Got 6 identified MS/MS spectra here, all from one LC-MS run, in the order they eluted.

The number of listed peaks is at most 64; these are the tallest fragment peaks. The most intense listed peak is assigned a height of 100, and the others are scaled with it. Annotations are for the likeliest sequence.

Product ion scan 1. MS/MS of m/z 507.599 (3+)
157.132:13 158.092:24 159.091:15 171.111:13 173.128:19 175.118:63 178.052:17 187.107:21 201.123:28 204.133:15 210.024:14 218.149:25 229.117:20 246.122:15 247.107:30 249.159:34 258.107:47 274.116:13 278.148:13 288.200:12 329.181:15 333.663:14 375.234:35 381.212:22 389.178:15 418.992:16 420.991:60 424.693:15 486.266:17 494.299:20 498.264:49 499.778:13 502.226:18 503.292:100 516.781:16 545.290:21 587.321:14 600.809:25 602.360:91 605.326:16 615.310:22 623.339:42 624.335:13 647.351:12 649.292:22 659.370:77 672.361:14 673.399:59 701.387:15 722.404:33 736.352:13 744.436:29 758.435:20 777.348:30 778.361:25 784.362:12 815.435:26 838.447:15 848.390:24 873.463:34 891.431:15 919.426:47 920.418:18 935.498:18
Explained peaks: 175.12 = y1 +R; 288.20 = y2 +L; 375.23 = y3 +S; 503.29 = y4 +Q; 602.36 = y5 +V; 673.40 = y6 +A; 744.44 = y7 +A; 649.29 = b5; 777.35 = b6 +Q; 389.18 = b6^2; 848.39 = b7 +A; 424.69 = b7^2; 919.43 = b8 +A; 158.09 = y1-NH3; 486.27 = y4-NH3; 891.43 = a8; 329.18 = internal QSL; 502.23 = internal SREE
ID: FSREEQAAVQSLR
Est. probability: 99%
Chemical formula: C64H105N21O22 | Explained intensity: 38%

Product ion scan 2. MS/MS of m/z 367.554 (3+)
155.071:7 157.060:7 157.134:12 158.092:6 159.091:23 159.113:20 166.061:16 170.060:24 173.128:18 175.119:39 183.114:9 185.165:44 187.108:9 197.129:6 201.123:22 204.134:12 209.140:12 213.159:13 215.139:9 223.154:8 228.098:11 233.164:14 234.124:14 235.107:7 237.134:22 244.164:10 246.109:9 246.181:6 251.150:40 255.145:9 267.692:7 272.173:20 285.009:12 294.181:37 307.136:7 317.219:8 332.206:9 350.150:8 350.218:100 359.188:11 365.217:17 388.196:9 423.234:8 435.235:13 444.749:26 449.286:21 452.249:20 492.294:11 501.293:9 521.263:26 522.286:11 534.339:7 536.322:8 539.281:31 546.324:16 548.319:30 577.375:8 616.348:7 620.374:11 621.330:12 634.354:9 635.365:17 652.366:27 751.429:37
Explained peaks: 294.18 = y2 +FK; 365.22 = y3 +A; 183.11 = y3^2; 452.25 = y4 +S; 539.28 = y5 +S; 652.37 = y6 +I; 751.43 = y7 +V; 251.15 = y7^3; 444.75 = y8^2 +H; 501.29 = y9^2 +I; 213.16 = b2 +VI; 350.22 = b3 +H; 449.29 = b4 +V; 634.35 = y6-H2O; 332.21 = b3-H2O; 185.17 = a2; 173.13 = internal IS-CO; 201.12 = internal IS; 209.14 = internal HV-CO; 228.10 = internal SSA-H2O; 237.13 = internal HV; 246.11 = internal SSA
ID: VIHVISSAFK
Est. probability: 99%
Chemical formula: C52H85N13O13 | Explained intensity: 51%

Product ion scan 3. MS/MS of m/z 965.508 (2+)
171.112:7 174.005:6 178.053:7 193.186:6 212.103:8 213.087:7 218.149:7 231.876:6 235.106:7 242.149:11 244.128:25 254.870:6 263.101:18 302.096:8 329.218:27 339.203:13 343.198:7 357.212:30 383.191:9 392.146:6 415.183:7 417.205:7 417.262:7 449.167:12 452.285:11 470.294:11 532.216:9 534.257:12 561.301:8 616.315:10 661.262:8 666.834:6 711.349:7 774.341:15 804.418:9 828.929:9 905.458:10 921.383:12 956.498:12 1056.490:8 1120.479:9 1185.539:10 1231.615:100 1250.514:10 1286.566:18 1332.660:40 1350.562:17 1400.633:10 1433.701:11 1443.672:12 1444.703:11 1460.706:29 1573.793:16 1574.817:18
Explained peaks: 218.15 = y2 +AK; 804.42 = y8; 905.46 = y9 +T; 1231.62 = y12 +PTQ; 616.32 = y12^2; 1332.66 = y13 +T; 666.83 = y13^2; 1460.71 = y14 +Q; 1573.79 = y15 +I; 244.13 = b3 +SVG; 357.21 = b4 +I; 470.29 = b5 +I; 1443.67 = y14-NH3; 339.20 = b4-H2O; 452.29 = b5-H2O; 329.22 = a4; 956.50 = precursor-H2O^2; 171.11 = internal GI; 242.15 = internal IQ; 343.20 = internal IQT; 415.18 = internal ADEV
ID: SVGIIQTPTQTTAADEVAK
Est. probability: 90%
Chemical formula: C82H140N22O31 | Explained intensity: 55%

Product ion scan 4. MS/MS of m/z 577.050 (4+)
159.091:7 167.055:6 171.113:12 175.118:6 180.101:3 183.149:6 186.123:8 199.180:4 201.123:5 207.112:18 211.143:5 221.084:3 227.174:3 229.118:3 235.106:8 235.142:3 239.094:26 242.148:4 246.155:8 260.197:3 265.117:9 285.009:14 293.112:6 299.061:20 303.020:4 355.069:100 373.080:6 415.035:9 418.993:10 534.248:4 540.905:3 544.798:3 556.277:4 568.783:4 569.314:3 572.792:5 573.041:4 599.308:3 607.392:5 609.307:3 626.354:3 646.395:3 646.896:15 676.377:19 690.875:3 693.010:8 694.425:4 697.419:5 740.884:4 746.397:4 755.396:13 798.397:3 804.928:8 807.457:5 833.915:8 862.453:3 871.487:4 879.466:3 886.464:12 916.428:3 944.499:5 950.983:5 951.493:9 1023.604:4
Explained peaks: 260.20 = y2 +LK; 607.39 = y5 +PHL; 694.43 = y6 +S; 1023.60 = y9 +SNK; 626.35 = y11^2 +DL; 690.88 = y12^2 +E; 755.40 = y13^2 +E; 804.93 = y14^2 +V; 886.46 = y15^2 +Y; 950.98 = y16^2 +E; 171.11 = b2 +GI; 242.15 = b3 +A; 534.25 = b5 +YE; 746.40 = y13-H2O^2; 572.79 = precursor-NH3^4; 573.04 = precursor-NH3^4 isotope; 951.49 = y16^2 isotope
ID: GIAYEYVEEDLSNKSPHLLK
Est. probability: 99%
Chemical formula: C104H161N25O34 | Explained intensity: 20%

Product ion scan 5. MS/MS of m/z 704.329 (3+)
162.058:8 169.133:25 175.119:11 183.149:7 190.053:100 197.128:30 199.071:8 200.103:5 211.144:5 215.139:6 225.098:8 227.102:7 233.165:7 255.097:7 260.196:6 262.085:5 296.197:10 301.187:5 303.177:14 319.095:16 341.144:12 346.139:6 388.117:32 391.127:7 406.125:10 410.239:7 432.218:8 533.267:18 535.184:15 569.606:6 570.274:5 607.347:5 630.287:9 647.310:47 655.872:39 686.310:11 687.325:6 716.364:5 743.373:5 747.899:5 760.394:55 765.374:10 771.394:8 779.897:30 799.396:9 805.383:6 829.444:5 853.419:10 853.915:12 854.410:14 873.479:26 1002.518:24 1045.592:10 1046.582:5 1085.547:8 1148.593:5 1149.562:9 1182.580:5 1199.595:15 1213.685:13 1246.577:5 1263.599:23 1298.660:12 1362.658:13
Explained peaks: 175.12 = y1 +R; 303.18 = y2 +Q; 432.22 = y3 +E; 533.27 = y4 +T; 647.31 = y5 +N; 760.39 = y6 +L; 873.48 = y7 +L; 1002.52 = y8 +E; 1149.56 = y9 +M(ox); 1263.60 = y10 +N; 1362.66 = y11 +V; 779.90 = y13^2 +PV; 190.05 = b1 +(ac)-M(ox); 319.10 = b2 +E; 406.13 = b3 +S; 630.29 = y5-NH3; 743.37 = y6-NH3; 1199.60 = y10-CH4SO; 1246.58 = y10-NH3; 1298.66 = y11-CH4SO; 747.90 = y13-CH4SO^2; 255.10 = b2-CH4SO; 388.12 = b3-H2O; 535.18 = b4-H2O; 162.06 = a1; 169.13 = internal PV-CO; 197.13 = internal PV; 262.09 = internal NM(ox); 296.20 = internal PVV; 391.13 = internal NM(ox)E; 410.24 = internal PVVN
ID: (ac)-M(ox)ESFPVVNM(ox)ELLNTEQR
Est. probability: 99%
Chemical formula: C89H143N23O32S2 | Explained intensity: 68%

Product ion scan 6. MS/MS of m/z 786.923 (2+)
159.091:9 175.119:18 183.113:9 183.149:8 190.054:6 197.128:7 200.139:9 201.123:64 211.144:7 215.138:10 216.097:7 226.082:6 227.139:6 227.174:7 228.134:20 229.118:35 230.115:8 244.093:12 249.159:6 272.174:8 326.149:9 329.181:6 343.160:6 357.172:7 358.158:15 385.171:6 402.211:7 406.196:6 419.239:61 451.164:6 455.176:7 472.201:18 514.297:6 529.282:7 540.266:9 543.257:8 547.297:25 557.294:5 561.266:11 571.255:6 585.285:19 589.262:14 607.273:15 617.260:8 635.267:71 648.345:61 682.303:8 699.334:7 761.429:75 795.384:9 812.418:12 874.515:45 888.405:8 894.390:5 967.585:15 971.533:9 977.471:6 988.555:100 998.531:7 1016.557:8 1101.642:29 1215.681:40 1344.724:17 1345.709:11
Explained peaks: 175.12 = y1 +R; 419.24 = y3 +PF; 547.30 = y4 +Q; 648.35 = y5 +T; 761.43 = y6 +L; 874.52 = y7 +L; 988.56 = y8 +N; 1101.64 = y9 +L; 1215.68 = y10 +N; 1344.72 = y11 +E; 229.12 = b2 +DL; 358.16 = b3 +E; 472.20 = b4 +N; 585.29 = b5 +L; 699.33 = b6 +N; 812.42 = b7 +L; 402.21 = y3-NH3; 971.53 = y8-NH3; 455.18 = b4-NH3; 682.30 = b6-NH3; 795.38 = b7-NH3; 201.12 = a2; 557.29 = a5; 197.13 = internal LT-H2O; 200.14 = internal NL-CO; 215.14 = internal LT; 216.10 = internal EN-CO; 226.08 = internal EN-H2O; 227.17 = internal LL; 228.13 = internal NL; 230.12 = internal TQ; 244.09 = internal EN
ID: DLENLNLLTQPFR
Est. probability: 99%
Chemical formula: C70H113N19O22 | Explained intensity: 71%

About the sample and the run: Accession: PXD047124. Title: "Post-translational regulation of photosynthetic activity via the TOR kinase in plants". Sample from Nicotiana benthamiana. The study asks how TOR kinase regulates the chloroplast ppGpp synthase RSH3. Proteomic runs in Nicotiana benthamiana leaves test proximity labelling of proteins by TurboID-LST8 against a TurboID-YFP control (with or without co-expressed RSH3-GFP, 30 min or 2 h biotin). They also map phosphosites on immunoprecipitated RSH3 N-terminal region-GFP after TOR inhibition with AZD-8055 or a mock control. Experimental condition: material: leaf; treatment: biotin labelling; extract: streptavidin enrichment of biotinylated proteins. Peptides were generated by digestion with trypsin. Fragmentation: HCD; instrument: Q Exactive.